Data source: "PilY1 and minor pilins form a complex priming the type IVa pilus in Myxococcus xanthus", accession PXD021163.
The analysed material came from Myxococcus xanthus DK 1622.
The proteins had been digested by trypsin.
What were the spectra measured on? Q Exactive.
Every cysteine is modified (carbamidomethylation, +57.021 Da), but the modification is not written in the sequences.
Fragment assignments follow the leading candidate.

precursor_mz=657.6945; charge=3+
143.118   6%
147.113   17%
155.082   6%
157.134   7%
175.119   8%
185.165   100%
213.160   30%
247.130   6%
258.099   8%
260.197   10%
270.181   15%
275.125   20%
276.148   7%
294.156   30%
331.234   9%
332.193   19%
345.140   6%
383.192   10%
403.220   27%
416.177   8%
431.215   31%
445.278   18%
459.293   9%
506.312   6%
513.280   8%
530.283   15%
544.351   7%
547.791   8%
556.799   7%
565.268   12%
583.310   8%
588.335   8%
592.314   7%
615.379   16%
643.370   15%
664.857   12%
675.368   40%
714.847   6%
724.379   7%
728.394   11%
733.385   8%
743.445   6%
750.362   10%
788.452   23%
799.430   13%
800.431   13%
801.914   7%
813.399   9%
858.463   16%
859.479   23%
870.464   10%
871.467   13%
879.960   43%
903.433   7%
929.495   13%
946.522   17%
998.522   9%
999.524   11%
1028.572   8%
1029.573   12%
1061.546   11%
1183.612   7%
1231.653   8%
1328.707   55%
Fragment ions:
y1+: 147.11
int(PG): 155.08
a2+: 185.17
b2+: 213.16
int(HH-CO): 247.13
y2+: 260.20
b3+: 270.18
int(HH): 275.13
int(GVH): 294.16
y3+: 331.23
int(SEQ): 345.14
int(PGLD): 383.19
int(SEQA): 416.18
int(GVHH): 431.22
y4+: 459.29
b5+: 506.31
b10++: 513.28
b11-H2O++: 547.79
b11++: 556.80
b12-H2O++: 583.31
y5+: 588.34
b12++: 592.31
b6+: 643.37
y13++: 664.86
y6+: 675.37
y14-H2O++: 724.38
y14++: 733.39
y7+: 788.45
y15++: 801.91
y17++: 879.96
y18++: 929.50
y9+: 946.52
y10+: 1061.55
b12+: 1183.61
y12+: 1231.65
y13+: 1328.71
Rank 1: IVGVHHPGLDSALSEQALK [99%]
Modifications: none
Intensity explained: 66%
Bonds covered: 17 of 18
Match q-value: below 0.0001
Species: Myxococcus xanthus
Measured neutral mass: 1970.062 Da
Likely also present: KVAESGGVAAAGLDQAVIGQK, 3+, precursor 657.03. Ions: y3+ 332.19, y4+ 445.28, y6+ 615.38, b8+ 728.39, y7+ 743.45, b9+ 799.43, y8+ 858.46, b10+ 870.46, b12+ 998.52, y10+ 1028.57